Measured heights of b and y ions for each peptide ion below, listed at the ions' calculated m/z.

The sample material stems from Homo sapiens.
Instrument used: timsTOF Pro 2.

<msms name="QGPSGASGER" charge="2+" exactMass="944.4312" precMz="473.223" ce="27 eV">
<m_z>519.252 576.274 760.358 663.306 448.215 361.183 370.172 817.380 498.231</m_z>
<intensity>100 80 71 58 49 44 39 28 16</intensity>
<annotation>"y5" "y6" "y8" "y7" "y4" "y3" "b4" "y9" "b6"</annotation>
</msms>

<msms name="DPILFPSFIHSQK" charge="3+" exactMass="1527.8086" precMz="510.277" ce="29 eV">
<m_z>423.727 545.788 472.253 499.262 586.324 846.447 326.171 362.203 612.346 1090.568 759.415 943.500 602.330</m_z>
<intensity>100 90 78 73 70 69 65 54 46 44 41 36 10</intensity>
<annotation>"y7^2+" "y9^2+" "y8^2+" "y4" "b5" "y7" "b3" "y3" "y5" "y9" "y6" "y8" "y10^2+"</annotation>
</msms>

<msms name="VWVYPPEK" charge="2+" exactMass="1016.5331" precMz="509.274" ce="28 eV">
<m_z>470.261 732.393 286.155 633.324 548.287 373.208 918.472 871.435 742.392</m_z>
<intensity>100 56 45 34 27 26 22 20 10</intensity>
<annotation>"y4" "y6" "b2" "y5" "b4" "y3" "y7" "b7" "b6"</annotation>
</msms>

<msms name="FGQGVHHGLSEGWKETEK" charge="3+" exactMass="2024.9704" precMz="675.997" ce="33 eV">
<m_z>377.203 603.786 575.275 940.440 632.314 847.418 700.844 333.156 939.958 439.224 1006.484 410.696 875.918 506.246 1093.516 510.754 769.373 820.420 877.441 1392.644 547.262 825.395 1206.565 1149.544 626.305</m_z>
<intensity>100 98 81 72 71 65 63 59 59 56 52 51 50 47 43 39 35 35 28 27 26 18 17 16 9</intensity>
<annotation>"y3" "b12^2+" "b11^2+" "b17^2+" "y11^2+" "y15^2+" "y12^2+" "b3" "y17^2+" "y7^2+" "y8" "b8^2+" "b16^2+" "y4" "y9" "b10^2+" "y13^2+" "y6" "y7" "b13" "y9^2+" "b15^2+" "b12" "b11" "b6"</annotation>
</msms>

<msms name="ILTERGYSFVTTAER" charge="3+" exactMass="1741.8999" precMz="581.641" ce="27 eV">
<m_z>758.873 577.294 815.415 1067.552 634.338 643.828 676.362 238.627 375.199 708.349 338.685 823.431 476.246 460.745 670.388 784.901 412.219 920.484 910.463 1130.548 304.162 833.452 1166.620</m_z>
<intensity>100 82 68 67 66 64 63 59 46 43 40 40 39 38 32 28 24 24 22 21 17 14 8</intensity>
<annotation>"y13^2+" "y5" "y14^2+" "b9" "b11^2+" "y11^2+" "y6" "y4^2+" "y3" "y12^2+" "y6^2+" "y7" "y4" "b8^2+" "b6" "b14^2+" "y7^2+" "b8" "y8" "y10" "y2" "b7" "b10"</annotation>
</msms>

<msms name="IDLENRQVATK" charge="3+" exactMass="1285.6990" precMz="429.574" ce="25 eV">
<m_z>529.801 587.315 546.325 418.266 319.198 570.804 945.511 702.426 248.160 473.259 816.469 408.738</m_z>
<intensity>100 83 49 48 46 40 38 35 31 29 21 12</intensity>
<annotation>"y9^2+" "y10^2+" "y5" "y4" "y3" "b10^2+" "y8" "y6" "y2" "y8^2+" "y7" "y7^2+"</annotation>
</msms>

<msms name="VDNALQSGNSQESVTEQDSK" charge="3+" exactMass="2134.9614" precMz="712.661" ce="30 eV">
<m_z>893.421 707.321 785.379 812.358 329.146 641.325 477.230 349.172 1022.464 1237.554 1495.651 868.900 513.267 619.281 400.183 748.329 606.273 899.422 806.389 1114.512 728.357 986.454</m_z>
<intensity>100 83 80 78 70 70 62 58 54 53 52 48 47 41 41 41 39 39 38 34 22 21</intensity>
<annotation>"y8" "y6" "b8" "y15^2+" "b3" "b6" "y4" "y3" "y9" "y11" "y14" "y16^2+" "b5" "y11^2+" "b4" "y14^2+" "y5" "b9" "y7" "b11" "b7" "b10"</annotation>
</msms>

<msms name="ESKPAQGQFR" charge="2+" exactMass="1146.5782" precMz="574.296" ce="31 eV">
<m_z>803.416 635.326 706.363 507.267 931.511 345.177 513.267 217.082 322.187 450.246 641.325 1018.543 442.230 973.474 698.347</m_z>
<intensity>100 16 13 7 5 5 4 3 3 2 2 2 1 1 1</intensity>
<annotation>"y7" "y5" "y6" "y4" "y8" "b3" "b5" "b2" "y2" "y3" "b6" "y9" "b4" "b9" "b7"</annotation>
</msms>

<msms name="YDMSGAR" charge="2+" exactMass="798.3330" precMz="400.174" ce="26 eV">
<m_z>521.250 636.277 279.098 303.178 390.210</m_z>
<intensity>100 95 42 35 29</intensity>
<annotation>"y5" "y6" "b2" "y3" "y4"</annotation>
</msms>